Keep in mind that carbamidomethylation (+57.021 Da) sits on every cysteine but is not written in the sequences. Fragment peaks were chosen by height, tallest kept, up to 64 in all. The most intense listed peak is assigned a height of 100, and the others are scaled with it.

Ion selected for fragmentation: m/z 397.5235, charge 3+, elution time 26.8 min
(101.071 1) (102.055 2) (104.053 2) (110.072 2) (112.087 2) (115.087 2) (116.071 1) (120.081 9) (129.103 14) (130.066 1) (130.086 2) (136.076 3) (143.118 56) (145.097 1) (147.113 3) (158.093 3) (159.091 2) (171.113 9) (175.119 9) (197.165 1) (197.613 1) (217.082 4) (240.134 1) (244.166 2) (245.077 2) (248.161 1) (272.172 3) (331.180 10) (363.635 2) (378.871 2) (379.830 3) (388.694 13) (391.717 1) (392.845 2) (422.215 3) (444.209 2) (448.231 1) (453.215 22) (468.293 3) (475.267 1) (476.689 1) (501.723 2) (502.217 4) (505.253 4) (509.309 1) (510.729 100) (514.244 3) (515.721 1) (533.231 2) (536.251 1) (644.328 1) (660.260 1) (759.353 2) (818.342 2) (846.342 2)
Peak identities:
175.119 y1
448.231 y3
505.253 y4
331.180 y5++
388.694 y6++
453.215 y7++
510.729 y8++
171.113 b2
158.093 y1-NH3
644.328 y5-NH3
759.353 y6-NH3
444.209 y7-H2O++
501.723 y8-H2O++
502.217 y8-NH3++
143.118 a2
217.082 internal DE-CO
245.077 internal DE
102.055 E immonium
112.087 R-NH3 immonium
159.091 W immonium
Likeliest peptide: GLDEDRGSWR - confident
Modifications: none | Chemical formula: C49H75N17O18 | Intensity explained: 75% | Bonds covered: 7 of 9 | Protein match: Eukaryotic translation initiation factor 3 subunit A (EIF3A, Q14152) | Protein positions: 1021-1030 | Order not fixed by the main ion series: G1-L2, S8-W9

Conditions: Sample species: Homo sapiens. Recorded for this sample: strain: K562; material: cytoplasmic fraction; extract: total protein; method: nanoLC-MS/MS Q Exactive Plus, data-dependent. Proteolysis was carried out with trypsin. Fragmented using HCD.